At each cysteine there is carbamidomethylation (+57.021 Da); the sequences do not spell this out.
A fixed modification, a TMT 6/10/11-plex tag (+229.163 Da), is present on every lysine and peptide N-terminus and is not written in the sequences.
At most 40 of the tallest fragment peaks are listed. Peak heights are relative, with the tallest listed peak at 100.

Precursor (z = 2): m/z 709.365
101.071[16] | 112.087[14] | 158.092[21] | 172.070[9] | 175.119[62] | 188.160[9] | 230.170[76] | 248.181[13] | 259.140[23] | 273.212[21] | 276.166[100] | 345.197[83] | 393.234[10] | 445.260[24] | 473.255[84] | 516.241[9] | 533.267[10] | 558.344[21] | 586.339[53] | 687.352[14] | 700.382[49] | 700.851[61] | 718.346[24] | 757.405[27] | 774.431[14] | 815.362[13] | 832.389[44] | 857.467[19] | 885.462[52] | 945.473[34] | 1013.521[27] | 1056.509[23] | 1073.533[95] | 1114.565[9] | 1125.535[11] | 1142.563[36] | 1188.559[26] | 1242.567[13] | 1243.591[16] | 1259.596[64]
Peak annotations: 175.119 is y1 +R, 276.166 is y2 +T, 533.267 is y4 +QE, 718.346 is y6 +GQ, 832.389 is y7 +N, 945.473 is y8 +I, 1073.533 is y9 +Q, 345.197 is b1 +D, 473.255 is b2 +Q, 586.339 is b3 +I, 700.382 is b4 +N, 757.405 is b5 +G, 885.462 is b6 +Q, 1013.521 is b7 +Q, 1142.563 is b8 +E, 158.092 is y1-NH3, 259.140 is y2-NH3, 516.241 is y4-NH3, 815.362 is y7-NH3, 1056.509 is y9-NH3, 1125.535 is b8-NH3, 445.260 is a2, 558.344 is a3, 857.467 is a6, 1114.565 is a8, 700.851 is parent-NH3(2+), 172.070 is int(NG), 101.071 is Q immonium, 112.087 is R-NH3 immonium, 230.170 is whole tag
Matches: {"DQINGQQETR": "99%"}
PTMs: only the fixed ones | Formula: C54[13C]4H97N18[15N]O22 | Cleavages seen: 9 of 9 | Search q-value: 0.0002

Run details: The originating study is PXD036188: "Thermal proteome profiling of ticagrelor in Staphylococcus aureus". The sample comes from Staphylococcus aureus. The sample: tmt mix: ticagrelor doses and temperatures (2D thermal proteome profiling). For digestion, trypsin was used. Spectra were acquired on Q Exactive.